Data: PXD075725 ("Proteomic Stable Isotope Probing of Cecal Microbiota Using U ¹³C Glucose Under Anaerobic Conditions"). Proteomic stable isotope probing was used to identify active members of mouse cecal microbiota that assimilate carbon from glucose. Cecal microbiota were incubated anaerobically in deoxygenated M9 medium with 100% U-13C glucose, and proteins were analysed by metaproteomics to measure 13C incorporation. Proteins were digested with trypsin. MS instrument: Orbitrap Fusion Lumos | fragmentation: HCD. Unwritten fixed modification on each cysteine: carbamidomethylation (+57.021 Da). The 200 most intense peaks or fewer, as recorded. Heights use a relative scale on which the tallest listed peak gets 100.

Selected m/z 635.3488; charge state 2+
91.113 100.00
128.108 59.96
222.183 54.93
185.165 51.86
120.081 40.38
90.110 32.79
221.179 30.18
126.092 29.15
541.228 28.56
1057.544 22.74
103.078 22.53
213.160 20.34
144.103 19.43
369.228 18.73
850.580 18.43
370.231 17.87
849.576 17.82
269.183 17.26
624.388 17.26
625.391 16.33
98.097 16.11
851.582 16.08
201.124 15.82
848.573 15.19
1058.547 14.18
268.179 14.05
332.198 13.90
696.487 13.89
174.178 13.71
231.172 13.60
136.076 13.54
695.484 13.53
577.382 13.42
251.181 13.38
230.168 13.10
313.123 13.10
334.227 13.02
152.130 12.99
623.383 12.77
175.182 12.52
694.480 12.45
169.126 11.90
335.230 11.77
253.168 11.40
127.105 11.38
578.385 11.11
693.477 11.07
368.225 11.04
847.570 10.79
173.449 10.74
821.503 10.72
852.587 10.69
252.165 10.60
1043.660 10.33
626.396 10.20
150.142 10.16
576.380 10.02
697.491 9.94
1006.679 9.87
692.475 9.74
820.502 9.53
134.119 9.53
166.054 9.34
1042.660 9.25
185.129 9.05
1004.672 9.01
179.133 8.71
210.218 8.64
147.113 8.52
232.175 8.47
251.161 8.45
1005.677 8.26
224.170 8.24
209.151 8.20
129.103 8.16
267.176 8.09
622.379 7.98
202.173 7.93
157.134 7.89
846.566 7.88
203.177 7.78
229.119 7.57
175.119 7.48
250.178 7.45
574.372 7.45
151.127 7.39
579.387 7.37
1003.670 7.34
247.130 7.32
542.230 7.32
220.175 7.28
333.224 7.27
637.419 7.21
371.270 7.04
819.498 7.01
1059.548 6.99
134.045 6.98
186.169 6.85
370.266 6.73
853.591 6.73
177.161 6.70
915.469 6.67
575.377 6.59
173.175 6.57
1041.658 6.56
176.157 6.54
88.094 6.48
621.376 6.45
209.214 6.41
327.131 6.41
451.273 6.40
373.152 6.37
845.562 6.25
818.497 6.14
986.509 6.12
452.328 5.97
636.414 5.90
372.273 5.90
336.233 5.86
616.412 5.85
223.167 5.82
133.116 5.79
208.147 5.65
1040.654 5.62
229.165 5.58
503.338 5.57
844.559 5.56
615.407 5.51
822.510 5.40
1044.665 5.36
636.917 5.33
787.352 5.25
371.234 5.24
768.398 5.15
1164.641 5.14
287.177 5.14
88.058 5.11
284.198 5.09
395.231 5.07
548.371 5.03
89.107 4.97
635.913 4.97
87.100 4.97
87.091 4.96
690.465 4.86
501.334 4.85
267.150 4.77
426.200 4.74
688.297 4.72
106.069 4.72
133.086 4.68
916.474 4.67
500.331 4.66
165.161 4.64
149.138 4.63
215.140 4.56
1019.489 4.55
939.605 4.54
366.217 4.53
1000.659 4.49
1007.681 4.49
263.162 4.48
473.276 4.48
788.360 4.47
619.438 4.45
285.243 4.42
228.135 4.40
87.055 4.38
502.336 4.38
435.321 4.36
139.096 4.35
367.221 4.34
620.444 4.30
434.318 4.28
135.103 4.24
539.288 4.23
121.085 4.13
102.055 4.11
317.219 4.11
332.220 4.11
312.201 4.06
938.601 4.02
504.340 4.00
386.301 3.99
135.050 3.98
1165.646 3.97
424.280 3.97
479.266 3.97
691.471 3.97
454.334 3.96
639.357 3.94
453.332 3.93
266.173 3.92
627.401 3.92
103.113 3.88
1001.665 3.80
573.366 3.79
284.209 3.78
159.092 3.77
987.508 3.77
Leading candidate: VIAAFEMLFTK
Match confidence: 90%
Chemical formula: C61H96N12O15S
Theoretical neutral mass: 1268.6839 Da
Error: -0.7 ppm
Intensity explained: 12%
Bonds covered: 7 of 10
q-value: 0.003
Measured neutral mass: 1268.683 Da
Peaks accounted for:
| m/z | ion |
|---|---|
| 147.11 | y1 |
| 395.23 | y3 |
| 639.36 | y5 |
| 768.40 | y6 |
| 915.47 | y7 |
| 986.51 | y8 |
| 1057.54 | y9 |
| 213.16 | b2 |
| 284.20 | b3 |
| 129.10 | y1-H2O |
| 185.17 | a2 |
| 102.06 | imm. E |
| 120.08 | imm. F |
| 121.09 | imm. F isotope |
| 186.17 | a2 isotope |
| 916.47 | y7 isotope |
| 987.51 | y8 isotope |
| 1058.55 | y9 isotope |
| 1059.55 | y9 2nd isotope |